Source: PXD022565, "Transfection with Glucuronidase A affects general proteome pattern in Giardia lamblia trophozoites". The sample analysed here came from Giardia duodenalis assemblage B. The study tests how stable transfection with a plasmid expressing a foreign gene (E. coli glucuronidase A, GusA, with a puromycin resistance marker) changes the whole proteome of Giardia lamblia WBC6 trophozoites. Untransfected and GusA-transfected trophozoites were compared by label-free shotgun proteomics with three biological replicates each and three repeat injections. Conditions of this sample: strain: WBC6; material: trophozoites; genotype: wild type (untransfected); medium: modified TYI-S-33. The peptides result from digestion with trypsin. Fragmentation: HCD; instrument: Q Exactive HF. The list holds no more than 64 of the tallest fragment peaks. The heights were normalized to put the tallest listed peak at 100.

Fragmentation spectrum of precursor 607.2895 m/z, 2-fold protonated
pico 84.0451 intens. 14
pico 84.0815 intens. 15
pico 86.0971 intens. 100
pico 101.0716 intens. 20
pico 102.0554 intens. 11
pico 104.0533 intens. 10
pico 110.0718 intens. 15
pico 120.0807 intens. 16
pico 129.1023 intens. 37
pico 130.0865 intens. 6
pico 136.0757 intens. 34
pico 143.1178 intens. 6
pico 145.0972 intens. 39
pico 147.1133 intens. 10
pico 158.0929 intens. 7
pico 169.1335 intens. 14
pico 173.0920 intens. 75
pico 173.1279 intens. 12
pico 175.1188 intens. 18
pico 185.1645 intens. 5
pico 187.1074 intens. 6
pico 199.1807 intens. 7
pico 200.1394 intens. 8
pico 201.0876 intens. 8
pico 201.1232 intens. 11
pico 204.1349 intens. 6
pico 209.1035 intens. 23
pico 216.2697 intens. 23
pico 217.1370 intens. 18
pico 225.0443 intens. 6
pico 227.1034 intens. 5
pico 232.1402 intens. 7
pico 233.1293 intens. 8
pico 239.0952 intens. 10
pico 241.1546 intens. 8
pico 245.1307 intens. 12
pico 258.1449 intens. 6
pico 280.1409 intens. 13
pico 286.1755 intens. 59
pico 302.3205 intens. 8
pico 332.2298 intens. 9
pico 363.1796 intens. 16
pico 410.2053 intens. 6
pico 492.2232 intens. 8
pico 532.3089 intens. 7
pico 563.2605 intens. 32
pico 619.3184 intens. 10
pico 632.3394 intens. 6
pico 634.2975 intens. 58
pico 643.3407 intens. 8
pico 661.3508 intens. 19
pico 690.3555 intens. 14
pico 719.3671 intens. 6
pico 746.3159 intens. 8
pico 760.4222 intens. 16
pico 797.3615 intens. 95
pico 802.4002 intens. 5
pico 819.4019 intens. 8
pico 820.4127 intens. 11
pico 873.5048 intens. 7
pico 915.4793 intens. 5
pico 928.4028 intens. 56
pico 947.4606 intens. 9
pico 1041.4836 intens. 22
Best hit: TALMYAAEMGR (99%)
Mods: none | Formula: C51H84N14O16S2 | Calculated monoisotopic mass: 1212.5631 Da | Mass error: +1.1 ppm | Explained intensity: 60% | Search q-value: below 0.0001 | Order taken from the database: T1-A2
Peak assignments: imm E-18 (84.0451), imm L/I (86.0971), imm E (102.0554), imm M (104.0533), imm Y (136.0757), a2 (145.0972), y1-17 (158.0929), b2 (173.0920), y1 (175.1188), int(AE) (201.0876), int(LM-28) (217.1370), y2 (232.1402), int(LM) (245.1307), b3 (286.1755), y3 (363.1796), y4 (492.2232), y5 (563.2605), y6 (634.2975), y7 (797.3615), y8 (928.4028), y9 (1041.4836)